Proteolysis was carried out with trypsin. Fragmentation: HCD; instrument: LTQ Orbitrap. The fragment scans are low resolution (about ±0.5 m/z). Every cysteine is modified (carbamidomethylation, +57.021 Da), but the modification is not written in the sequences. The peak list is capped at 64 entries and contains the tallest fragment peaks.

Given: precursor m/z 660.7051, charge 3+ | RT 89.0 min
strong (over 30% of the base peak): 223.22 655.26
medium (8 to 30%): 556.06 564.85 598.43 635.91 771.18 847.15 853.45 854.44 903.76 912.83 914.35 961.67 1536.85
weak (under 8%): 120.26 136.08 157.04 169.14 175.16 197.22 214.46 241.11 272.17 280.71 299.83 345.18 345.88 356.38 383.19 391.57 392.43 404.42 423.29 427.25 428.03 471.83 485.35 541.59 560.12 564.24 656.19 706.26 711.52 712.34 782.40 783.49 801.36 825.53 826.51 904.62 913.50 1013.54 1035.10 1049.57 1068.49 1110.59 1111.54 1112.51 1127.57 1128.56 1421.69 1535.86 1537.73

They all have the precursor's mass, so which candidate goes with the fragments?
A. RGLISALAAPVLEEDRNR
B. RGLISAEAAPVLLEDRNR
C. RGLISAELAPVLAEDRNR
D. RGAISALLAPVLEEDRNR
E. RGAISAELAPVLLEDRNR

Option A. For the b and y ions, the match counts are 21 for A, 14 for B, 12 for C, 19 for D and 12 for E.

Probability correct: 99%
Annotated peaks: 175.16 is y1; 223.22 is y3^2+; 280.71 is y4^2+; 345.18 is y5^2+; 1127.57 is y9; 564.24 is y9^2+; 771.18 is y14^2+; 912.83 is y17^2+; 598.43 is b6; 299.83 is b6^2+; 711.52 is b7; 356.38 is b7^2+; 782.40 is b8; 853.45 is b9; 1049.57 is b11; 1535.86 is b15; 157.04 is y1-18; 272.17 is y2-17; 801.36 is y6-17; 913.50 is y7-18; 914.35 is y7-17; 1013.54 is y8-17; 1110.59 is y9-17; 556.06 is y9-17^2+; 197.22 is b2-17; 423.29 is b4-17; 903.76 is b17^2+ or y17-18^2+; 1111.54 is y9-17 iso1; 1536.85 is b15 iso1